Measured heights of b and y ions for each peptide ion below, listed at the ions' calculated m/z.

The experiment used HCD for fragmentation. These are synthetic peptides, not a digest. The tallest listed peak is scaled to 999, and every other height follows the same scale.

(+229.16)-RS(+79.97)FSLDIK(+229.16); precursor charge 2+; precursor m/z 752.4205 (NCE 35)
1128.565;60 (b7)
1015.481;110 (b6)
951.571;180 (y6)
804.503;80 (y5)
717.471;50 (y4)
604.387;120 (y3)
489.360;999 (y2)
386.271;400 (b1)
376.276;659 (y1)

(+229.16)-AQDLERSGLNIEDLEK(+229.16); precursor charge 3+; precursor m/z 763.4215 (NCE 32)
1346.736;25 (y10)
1089.599;50 (y7)
994.529;100 (y15^2)
975.556;50 (y6)
956.994;150 (b15^2)
930.499;50 (y14^2)
892.473;75 (b14^2)
872.986;599 (y13^2)
862.472;225 (y5)
835.931;999 (b13^2)
816.444;25 (y12^2)
786.419;150 (b5)
778.418;250 (b12^2)
751.922;225 (y11^2)
733.429;325 (y4)
713.896;125 (b11^2)
657.354;300 (b10^2)
618.402;749 (y3)
600.333;50 (b9^2)
545.303;125 (y7^2)
544.293;699 (b3)
543.791;25 (b8^2)
515.280;50 (b7^2)
505.318;225 (y2)
471.764;150 (b6^2)
429.266;75 (b2)
376.276;425 (y1)
301.207;150 (b1)

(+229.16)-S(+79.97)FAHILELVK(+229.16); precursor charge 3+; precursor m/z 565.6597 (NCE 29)
943.639;40 (y6)
865.417;30 (b5)
830.555;320 (y5)
752.333;180 (b4)
717.471;410 (y4)
660.352;30 (b9^2)
615.274;80 (b3)
610.818;210 (b8^2)
588.428;370 (y3)
554.276;639 (b7^2)
489.754;250 (b6^2)
475.344;529 (y2)
433.212;539 (b5^2)
397.169;20 (b1)
376.670;999 (b4^2)
376.276;450 (y1)

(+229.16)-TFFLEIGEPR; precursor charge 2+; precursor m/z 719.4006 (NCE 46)
1107.583;40 (y9)
1037.587;20 (b7)
980.565;20 (b6)
960.515;40 (y8)
867.481;290 (b5)
813.446;40 (y7)
738.439;260 (b4)
700.362;30 (y6)
625.355;509 (b3)
571.320;140 (y5)
554.295;10 (y9^2)
478.286;370 (b2)
458.236;40 (y4)
401.214;20 (y3)
331.218;350 (b1)
272.172;999 (y2)
175.119;589 (y1)

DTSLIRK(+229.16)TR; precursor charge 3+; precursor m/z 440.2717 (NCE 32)
686.383;71 (b6)
602.390;107 (y8^2)
572.848;214 (b8^2)
551.867;856 (y7^2)
508.351;178 (y6^2)
451.809;107 (y5^2)
317.216;178 (y3^2)
276.167;107 (y2)
217.082;214 (b2)
175.119;999 (y1)

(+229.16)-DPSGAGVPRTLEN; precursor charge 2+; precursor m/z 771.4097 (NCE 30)
1197.622;519 (y12)
813.430;240 (b7)
729.389;80 (y6)
714.362;120 (b6)
705.383;160 (b12^2)
533.796;80 (b9^2)
345.197;999 (b1)

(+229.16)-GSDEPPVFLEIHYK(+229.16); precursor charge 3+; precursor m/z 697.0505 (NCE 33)
1413.746;60 (b11)
1300.662;220 (b10)
1178.677;100 (y7)
1171.620;40 (b9)
1058.536;330 (b8)
1031.609;90 (y6)
918.525;180 (y5)
911.467;639 (b7)
789.482;270 (y4)
775.906;70 (b12^2)
736.429;90 (y10^2)
715.346;170 (b5)
676.398;779 (y3)
618.293;839 (b4)
589.842;30 (y7^2)
539.339;999 (y2)
516.308;40 (y6^2)
489.251;290 (b3)
459.766;30 (y5^2)
395.245;80 (y4^2)
376.276;639 (y1)
374.224;20 (b2)
338.703;609 (y3^2)
287.192;20 (b1)